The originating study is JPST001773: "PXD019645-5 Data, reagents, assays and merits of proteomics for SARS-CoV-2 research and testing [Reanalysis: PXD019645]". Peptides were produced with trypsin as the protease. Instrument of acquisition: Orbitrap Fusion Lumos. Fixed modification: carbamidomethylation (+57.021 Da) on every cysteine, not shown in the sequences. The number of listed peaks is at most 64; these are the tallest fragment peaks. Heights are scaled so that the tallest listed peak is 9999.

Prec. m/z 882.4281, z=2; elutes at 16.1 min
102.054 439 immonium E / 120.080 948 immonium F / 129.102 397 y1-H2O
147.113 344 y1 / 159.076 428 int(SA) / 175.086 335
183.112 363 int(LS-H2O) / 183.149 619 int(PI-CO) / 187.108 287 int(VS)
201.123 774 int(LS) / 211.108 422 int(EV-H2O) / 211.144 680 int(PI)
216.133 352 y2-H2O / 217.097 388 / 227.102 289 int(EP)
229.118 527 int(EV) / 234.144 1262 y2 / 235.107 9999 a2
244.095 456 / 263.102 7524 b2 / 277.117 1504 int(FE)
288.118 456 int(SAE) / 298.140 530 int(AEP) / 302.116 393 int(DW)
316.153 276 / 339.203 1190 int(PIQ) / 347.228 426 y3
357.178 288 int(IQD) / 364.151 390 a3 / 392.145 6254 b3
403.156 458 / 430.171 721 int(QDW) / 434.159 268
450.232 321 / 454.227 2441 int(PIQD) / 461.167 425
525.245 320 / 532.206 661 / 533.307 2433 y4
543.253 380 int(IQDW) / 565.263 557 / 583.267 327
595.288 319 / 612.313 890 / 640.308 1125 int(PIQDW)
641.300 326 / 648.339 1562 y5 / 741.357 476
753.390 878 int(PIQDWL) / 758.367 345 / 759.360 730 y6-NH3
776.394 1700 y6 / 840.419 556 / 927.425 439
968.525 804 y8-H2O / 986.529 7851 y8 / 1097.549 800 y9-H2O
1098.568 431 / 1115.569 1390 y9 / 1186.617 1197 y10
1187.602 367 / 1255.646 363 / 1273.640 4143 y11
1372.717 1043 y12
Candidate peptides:
#1 DFEVSAEPIQDWLSK, 99%
Elemental formula: C80H118N18O27; Calculated mass: 1762.8414 Da; Mass error: +0.2 ppm; Backbone bonds with an ion: 12 of 14; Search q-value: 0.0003; Stretches of unproven order: D1-F2, P8-I9